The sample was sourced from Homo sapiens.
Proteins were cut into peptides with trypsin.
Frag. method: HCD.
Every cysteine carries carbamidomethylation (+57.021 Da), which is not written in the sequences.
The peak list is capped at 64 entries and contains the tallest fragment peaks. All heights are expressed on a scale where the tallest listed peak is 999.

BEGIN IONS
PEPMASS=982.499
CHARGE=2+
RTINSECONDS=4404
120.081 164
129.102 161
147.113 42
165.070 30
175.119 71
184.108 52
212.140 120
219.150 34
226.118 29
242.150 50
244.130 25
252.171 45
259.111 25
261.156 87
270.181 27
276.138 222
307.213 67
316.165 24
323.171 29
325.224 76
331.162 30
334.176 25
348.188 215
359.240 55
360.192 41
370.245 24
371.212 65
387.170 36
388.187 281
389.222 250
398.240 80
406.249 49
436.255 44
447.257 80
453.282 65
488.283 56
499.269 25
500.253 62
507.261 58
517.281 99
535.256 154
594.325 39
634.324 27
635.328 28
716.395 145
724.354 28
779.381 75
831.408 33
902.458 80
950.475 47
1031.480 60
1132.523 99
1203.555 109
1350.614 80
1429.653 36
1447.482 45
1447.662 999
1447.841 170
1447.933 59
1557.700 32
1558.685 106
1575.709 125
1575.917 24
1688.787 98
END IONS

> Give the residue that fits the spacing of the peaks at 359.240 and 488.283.
Observed 129.043, residue mass 129.043, matched to glutamate (E).

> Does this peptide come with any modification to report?
Yes, list oxidation on M1.

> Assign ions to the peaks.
{"389.222": "b3", "276.138": "b2", "120.081": "immonium F", "716.395": "y6", "212.140": "b2-CH4SO", "517.281": "b4", "902.458": "y8", "325.224": "b3-CH4SO", "779.381": "y14-H2O++", "175.119": "y1", "453.282": "b4-CH4SO", "371.212": "b3-H2O", "500.253": "b4-NH3", "488.283": "y4", "359.240": "y3", "724.354": "y13++", "259.111": "b2-NH3", "499.269": "b4-H2O", "316.165": "int PFA", "370.245": "int KLQ"}

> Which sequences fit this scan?
M(+15.99)KLQPFATEADVEEALR
Posterior probability: 99%

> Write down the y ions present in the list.
y1, y3, y4, y6, y8 and y13.

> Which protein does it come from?
DNA replication licensing factor MCM5 (MCM5, P33992), residues 626 to 642.